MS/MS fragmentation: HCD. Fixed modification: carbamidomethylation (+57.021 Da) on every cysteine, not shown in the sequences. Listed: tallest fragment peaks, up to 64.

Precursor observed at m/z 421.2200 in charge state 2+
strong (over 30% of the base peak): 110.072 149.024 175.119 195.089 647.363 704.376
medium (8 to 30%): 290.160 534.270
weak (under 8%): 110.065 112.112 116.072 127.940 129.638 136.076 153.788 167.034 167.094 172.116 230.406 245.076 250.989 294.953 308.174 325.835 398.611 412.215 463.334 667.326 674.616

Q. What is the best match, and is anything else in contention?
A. {"HGLIMDR": "85%"}

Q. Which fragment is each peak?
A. 175.119 y1, 534.270 y4, 647.363 y5, 704.376 y6, 195.089 b2, 308.174 b3, 667.326 b6, 290.160 b3-H2O, 167.094 a2, 412.215 precursor-H2O^2, 110.072 Imm-H

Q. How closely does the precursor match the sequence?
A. Theoretical m/z = 421.2211, thus error = -2.6 ppm.

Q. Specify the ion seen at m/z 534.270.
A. That's y4 at m/z 534.270, in other words the last 4 residues (IMDR), charge 1+.

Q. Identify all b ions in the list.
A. b2, b3 and b6.